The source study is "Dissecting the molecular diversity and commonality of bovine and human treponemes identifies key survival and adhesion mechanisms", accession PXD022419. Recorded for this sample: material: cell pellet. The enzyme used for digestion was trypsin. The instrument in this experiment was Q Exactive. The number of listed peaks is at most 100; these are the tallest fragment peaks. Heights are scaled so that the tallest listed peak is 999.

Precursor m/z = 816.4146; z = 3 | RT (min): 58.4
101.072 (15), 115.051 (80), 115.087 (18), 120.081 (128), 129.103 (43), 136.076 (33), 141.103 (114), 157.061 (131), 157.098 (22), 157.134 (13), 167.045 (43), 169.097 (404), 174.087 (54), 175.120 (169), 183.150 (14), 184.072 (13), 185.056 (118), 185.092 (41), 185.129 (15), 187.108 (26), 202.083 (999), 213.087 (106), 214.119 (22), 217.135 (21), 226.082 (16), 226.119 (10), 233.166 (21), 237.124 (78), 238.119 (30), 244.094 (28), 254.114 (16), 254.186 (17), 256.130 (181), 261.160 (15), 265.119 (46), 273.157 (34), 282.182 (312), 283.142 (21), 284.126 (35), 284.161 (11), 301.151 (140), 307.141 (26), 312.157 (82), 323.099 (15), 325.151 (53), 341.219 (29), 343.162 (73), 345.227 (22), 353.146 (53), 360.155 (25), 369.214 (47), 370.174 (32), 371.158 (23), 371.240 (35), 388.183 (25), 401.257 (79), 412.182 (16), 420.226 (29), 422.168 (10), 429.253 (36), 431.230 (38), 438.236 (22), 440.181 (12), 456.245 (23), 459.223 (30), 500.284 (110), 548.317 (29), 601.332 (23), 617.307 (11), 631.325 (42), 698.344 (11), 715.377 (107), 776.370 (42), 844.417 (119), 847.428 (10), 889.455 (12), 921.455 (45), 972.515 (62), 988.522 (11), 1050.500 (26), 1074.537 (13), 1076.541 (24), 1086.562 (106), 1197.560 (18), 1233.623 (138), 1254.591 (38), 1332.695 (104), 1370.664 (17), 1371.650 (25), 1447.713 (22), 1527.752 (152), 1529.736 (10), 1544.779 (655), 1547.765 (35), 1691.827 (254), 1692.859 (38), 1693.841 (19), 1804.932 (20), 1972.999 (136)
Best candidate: SNVSSPALFPDVFNKENTPIDR [0.99]
Chemical formula: C108H167N29O36
Explained intensity: 79%
Bond coverage: 17 of 21
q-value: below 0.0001
Protein: BIG2 domain-containing protein (HMPREF9195_00010, A0AA87TFW0)
Location: 651-672
Measured neutral mass: 2446.222 Da
Residues whose order the peaks leave open: S1-N2, P6-A7, P19-D21
Assignments:
imm F: 120.081
int(PA-CO): 141.103
int(SP-CO): 157.098
int(AL-CO): 157.134
int(PA): 169.097
a2: 174.087
y1: 175.120
b2-H2O: 184.072
b2-NH3: 185.056
int(SP): 185.092
int(AL): 185.129
int(VS): 187.108
b2: 202.083
int(PD): 213.087
int(NV): 214.119
int(EN-H2O): 226.082
int(LF-CO): 233.166
int(SPA-H2O): 238.119
int(EN): 244.094
int(SPA): 256.130
int(LF): 261.160
a3: 273.157
int(PAL): 282.182
b3-H2O: 283.142
b3-NH3: 284.126
b3: 301.151
int(PDV): 312.157
int(SSPA): 343.162
int(FPD): 360.155
int(SPAL): 369.214
b4-H2O: 370.174
b4-NH3: 371.158
b4: 388.183
int(PALF): 429.253
int(FPDV): 459.223
y4: 500.284
y5: 601.332
y10++: 617.307
y6-NH3: 698.344
y6: 715.377
y7: 844.417
y8: 972.515
y9: 1086.562
y10: 1233.623
y11: 1332.695
y12: 1447.713
y13-NH3: 1527.752
y13: 1544.779
y14: 1691.827
y15: 1804.932
y17: 1972.999